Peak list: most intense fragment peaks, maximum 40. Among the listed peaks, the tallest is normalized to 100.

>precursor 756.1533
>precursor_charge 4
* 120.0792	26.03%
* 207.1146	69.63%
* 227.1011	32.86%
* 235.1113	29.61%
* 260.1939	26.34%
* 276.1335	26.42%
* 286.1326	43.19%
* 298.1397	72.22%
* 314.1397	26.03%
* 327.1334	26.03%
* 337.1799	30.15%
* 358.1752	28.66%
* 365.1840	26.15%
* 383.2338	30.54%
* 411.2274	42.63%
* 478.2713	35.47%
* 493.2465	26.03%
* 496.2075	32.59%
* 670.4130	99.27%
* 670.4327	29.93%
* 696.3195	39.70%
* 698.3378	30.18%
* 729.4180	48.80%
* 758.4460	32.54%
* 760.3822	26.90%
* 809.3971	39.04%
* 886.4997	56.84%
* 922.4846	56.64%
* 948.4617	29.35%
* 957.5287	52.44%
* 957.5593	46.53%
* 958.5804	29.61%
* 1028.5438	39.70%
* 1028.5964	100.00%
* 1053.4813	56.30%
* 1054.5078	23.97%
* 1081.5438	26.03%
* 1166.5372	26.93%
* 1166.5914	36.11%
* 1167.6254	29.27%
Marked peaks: 260.19 y2 +IK; 670.41 y6; 886.50 y8 +ES; 957.53 y9 +A; 1028.54 y10 +A; 235.11 b2 +SF; 1081.54 y22-H2O 2+; 760.38 b16-H2O 2+; 207.11 a2; 298.14 internal PEA; 411.23 internal PEAI; 120.08 imm. F
Call: SFQGPVLIGSSHGGVNIEDVAAESPEAIIK
Match probability: 0.60
Alternative assignments: other - 0.40
Measured neutral mass: 3020.584 Da

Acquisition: Material from Homo sapiens was analysed. Deep proteome profiling of a human induced pluripotent stem cell line by single-shot LC-MS/MS on a two-meter monolithic silica C18 capillary column without prefractionation. there are no experimental groups. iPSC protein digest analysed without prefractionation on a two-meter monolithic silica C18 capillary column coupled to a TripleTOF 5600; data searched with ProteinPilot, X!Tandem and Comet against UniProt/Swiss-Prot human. Peptides were produced with trypsin as the protease. Instrument used: TripleTOF 5600.